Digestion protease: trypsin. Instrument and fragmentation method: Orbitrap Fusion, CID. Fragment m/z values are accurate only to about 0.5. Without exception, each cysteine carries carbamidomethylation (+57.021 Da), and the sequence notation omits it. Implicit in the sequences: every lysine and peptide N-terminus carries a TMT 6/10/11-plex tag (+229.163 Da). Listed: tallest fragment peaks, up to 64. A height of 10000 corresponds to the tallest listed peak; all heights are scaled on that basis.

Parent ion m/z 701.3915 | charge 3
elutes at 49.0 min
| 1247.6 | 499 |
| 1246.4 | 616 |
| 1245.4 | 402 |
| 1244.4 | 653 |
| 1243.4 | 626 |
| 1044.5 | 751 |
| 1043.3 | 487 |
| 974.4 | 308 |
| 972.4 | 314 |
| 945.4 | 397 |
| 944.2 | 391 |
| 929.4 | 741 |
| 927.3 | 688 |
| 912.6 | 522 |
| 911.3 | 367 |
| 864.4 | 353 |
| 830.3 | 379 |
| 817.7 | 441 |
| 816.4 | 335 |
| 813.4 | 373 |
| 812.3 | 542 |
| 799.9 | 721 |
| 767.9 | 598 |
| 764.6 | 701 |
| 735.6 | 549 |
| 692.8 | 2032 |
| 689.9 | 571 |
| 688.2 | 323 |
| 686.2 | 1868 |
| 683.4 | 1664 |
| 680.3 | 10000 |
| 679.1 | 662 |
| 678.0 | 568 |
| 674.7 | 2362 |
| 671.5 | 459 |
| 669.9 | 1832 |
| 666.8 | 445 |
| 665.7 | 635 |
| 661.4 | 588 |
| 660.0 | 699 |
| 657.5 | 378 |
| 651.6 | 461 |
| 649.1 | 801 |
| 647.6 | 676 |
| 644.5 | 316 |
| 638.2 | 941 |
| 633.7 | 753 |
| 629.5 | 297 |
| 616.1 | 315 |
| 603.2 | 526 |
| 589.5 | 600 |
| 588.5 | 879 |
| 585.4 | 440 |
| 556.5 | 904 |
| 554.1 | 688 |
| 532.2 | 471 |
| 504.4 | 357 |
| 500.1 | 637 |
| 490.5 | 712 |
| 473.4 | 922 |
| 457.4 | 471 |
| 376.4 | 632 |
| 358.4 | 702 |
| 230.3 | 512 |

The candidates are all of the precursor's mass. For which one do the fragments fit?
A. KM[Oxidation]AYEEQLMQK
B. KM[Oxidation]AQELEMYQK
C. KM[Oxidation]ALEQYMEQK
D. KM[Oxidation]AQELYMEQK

D, which is KM[Oxidation]AQELYMEQK. The b and y ion matches total 6 for A, 9 for B, 11 for C and 13 for D.

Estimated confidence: near certain
Peak labels: y1-H2O (358.4); y1 (376.4); y2 (504.4); b5++ (532.2); b6++ (588.5); y8++ (649.1); b7++ (669.9); b8++ (735.6); y4 (764.6)